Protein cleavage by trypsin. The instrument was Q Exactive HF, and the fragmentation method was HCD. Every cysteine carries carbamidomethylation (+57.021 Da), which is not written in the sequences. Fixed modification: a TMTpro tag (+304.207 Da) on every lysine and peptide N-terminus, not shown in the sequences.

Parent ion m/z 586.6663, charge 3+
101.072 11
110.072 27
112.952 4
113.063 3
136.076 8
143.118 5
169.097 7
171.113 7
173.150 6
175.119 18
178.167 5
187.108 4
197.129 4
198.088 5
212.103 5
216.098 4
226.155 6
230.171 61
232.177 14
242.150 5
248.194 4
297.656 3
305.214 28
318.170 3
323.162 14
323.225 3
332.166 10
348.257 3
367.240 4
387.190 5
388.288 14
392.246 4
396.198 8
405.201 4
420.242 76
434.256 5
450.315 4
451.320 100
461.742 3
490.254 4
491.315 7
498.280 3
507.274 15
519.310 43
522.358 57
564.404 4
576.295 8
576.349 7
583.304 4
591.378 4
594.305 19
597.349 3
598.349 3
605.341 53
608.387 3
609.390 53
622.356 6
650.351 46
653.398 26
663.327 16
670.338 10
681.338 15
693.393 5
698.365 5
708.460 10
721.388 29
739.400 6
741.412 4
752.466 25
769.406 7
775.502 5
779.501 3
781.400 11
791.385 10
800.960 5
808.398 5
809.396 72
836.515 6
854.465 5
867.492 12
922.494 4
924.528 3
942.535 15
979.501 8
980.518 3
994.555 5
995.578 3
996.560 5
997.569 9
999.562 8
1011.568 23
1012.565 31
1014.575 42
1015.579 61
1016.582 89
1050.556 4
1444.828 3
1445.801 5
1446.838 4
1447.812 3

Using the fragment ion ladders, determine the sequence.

Precursor (3+) at m/z 586.6663: neutral mass 1756.977 Da.

In the y series, reading runs from the C-terminus and begins at water plus a proton (19.018):
y1 451.320: +432.302 = K(+304.21)
y2 522.358: +71.038 = A
y3 609.390: +87.032 = S
y4 708.460: +99.070 = V
y5 779.501: +71.041 = A
y6 836.515: +57.014 = G
The whole peptide (MH+) lies 921.47 above the last y ion, matching unidentified residues

From a start of one proton (1.007), the b ions read from the N-terminal end:
b1 392.246: +391.239 = S with the terminal +304.21
b2 507.274: +115.028 = D
b3 594.305: +87.031 = S
b4 681.338: +87.033 = S
b5 809.396: +128.058 = Q
b7 979.501: +170.105 = maybe A + V, or G + L/I; order not shown

Across the two ladders, b 809.396 to the complement of y 836.515: 113.08 = L/I

The matched peptide is SDSSQIGAVSAK, calculated mass 1756.982 Da. Telling L from I takes more than these masses.

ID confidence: firm
Matched peaks:
- imm(Q), 101.072
- int. IGA, 242.150
- cleaved tag, 305.214
- b1, 392.246
- y1, 451.320
- b2, 507.274
- y2, 522.358
- b3-H2O, 576.295
- y3-H2O, 591.378
- b3, 594.305
- y3, 609.390
- b4-H2O, 663.327
- b4, 681.338
- y4, 708.460
- y5, 779.501
- a5, 781.400
- b5-H2O, 791.385
- b5, 809.396
- y6, 836.515
- b7, 979.501